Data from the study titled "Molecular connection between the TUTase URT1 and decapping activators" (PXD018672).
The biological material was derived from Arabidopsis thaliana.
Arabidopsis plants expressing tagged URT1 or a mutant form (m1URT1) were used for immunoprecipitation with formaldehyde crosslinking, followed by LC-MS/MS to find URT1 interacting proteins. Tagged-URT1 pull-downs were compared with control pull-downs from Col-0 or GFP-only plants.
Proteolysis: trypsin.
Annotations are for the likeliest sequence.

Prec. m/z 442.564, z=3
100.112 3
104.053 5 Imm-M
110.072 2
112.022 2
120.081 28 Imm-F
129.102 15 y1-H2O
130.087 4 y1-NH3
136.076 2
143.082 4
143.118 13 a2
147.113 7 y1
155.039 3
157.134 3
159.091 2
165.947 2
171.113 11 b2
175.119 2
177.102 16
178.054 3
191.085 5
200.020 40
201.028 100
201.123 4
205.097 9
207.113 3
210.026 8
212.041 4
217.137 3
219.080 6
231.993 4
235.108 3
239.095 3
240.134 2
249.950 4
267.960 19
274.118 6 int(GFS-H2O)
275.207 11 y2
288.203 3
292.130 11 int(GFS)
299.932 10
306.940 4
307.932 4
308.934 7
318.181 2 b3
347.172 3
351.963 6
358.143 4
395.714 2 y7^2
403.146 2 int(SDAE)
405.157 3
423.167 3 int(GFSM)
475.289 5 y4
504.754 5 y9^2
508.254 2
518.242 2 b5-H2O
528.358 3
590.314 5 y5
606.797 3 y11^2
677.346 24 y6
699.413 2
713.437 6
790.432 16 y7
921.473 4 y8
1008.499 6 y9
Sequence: IGFSMISDAEKK
Match probability: 0.99
Other contenders: nothing close
Calculated mass: 1324.6697 Da
Bond coverage: 10 of 11